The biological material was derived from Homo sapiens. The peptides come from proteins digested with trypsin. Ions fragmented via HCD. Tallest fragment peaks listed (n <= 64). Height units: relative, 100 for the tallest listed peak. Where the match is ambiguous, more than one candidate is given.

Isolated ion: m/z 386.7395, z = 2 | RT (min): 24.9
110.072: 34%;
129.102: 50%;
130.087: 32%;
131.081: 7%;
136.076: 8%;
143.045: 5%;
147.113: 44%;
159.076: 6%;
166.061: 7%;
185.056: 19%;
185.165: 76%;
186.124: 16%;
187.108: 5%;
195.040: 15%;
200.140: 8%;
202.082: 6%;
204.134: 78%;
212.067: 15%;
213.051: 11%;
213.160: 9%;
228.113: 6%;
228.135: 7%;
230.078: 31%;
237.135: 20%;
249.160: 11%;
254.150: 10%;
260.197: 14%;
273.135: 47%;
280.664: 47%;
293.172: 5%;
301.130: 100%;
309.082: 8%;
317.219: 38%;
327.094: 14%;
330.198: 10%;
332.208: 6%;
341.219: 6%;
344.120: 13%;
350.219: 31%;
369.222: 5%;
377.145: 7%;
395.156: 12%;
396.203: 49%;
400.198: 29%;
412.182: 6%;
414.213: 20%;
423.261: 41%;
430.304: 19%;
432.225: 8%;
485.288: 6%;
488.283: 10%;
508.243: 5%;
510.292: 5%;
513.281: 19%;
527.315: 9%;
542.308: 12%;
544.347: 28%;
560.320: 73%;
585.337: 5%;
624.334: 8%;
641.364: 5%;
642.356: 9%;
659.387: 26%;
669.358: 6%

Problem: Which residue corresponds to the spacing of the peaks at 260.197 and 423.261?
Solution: The gap is 163.064, which matches tyrosine (Y), residue mass 163.063.

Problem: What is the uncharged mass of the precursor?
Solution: That works out to 771.464 Da: (m/z − 1.00728) × 2.

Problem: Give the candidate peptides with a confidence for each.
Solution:
* LVHYLK | firm

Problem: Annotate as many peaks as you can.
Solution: 147.11 = y1; 260.20 = y2; 423.26 = y3; 560.32 = y4; 280.66 = y4^2+; 659.39 = y5; 330.20 = y5^2+; 213.16 = b2; 350.22 = b3; 513.28 = b4; 129.10 = y1-H2O; 130.09 = y1-NH3; 542.31 = y4-H2O; 642.36 = y5-NH3; 332.21 = b3-H2O; 185.17 = a2; 485.29 = a4; 400.20 = int(VHY); 414.21 = int(HYL); 110.07 = immonium H; 136.08 = immonium Y

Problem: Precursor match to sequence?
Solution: +0.2 ppm, based on a calculated m/z of 386.7394.

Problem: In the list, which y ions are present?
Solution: y1, y2, y3, y4 and y5.

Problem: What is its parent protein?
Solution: DDB1- and CUL4-associated factor 12-like protein 2 (DCAF12L2, Q5VW00), residues 51 to 56.